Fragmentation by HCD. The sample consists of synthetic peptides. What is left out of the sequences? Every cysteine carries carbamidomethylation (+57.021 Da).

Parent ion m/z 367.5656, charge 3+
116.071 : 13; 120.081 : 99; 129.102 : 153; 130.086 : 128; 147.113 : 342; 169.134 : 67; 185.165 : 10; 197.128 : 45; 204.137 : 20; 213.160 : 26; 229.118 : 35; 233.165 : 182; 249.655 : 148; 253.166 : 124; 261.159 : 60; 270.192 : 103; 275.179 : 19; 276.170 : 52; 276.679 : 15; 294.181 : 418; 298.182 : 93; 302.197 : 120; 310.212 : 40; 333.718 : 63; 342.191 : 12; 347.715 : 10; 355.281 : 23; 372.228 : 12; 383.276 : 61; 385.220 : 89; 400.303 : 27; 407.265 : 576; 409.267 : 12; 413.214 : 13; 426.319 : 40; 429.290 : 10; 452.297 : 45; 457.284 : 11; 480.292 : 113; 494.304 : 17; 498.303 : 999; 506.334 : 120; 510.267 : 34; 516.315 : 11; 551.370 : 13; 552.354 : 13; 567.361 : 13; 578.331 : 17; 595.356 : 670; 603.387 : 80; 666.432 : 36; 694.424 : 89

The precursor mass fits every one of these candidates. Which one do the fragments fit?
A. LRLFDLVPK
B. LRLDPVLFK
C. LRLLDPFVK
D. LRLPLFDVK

Candidate B.

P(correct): 99%
Ion assignments:
120.081 imm(F)
129.102 y1-H2O
130.086 y1-NH3
147.113 y1
169.134 internal PV-CO
185.165 internal VL-CO
197.128 internal PV
204.137 y3++
213.160 internal VL
229.118 internal LD
233.165 internal LF-CO
249.655 b4++
253.166 b2-NH3
261.159 internal LF
270.192 b2
276.170 y2-H2O
294.181 y2
298.182 b5++
302.197 y5++
310.212 internal PVL
347.715 b6++
355.281 a3
383.276 b3
385.220 internal RLD
407.265 y3
457.284 internal PVLF
480.292 b4-H2O
494.304 y8++
498.303 b4
506.334 y4
567.361 a5
578.331 b5-NH3
595.356 b5
603.387 y5
666.432 a6
694.424 b6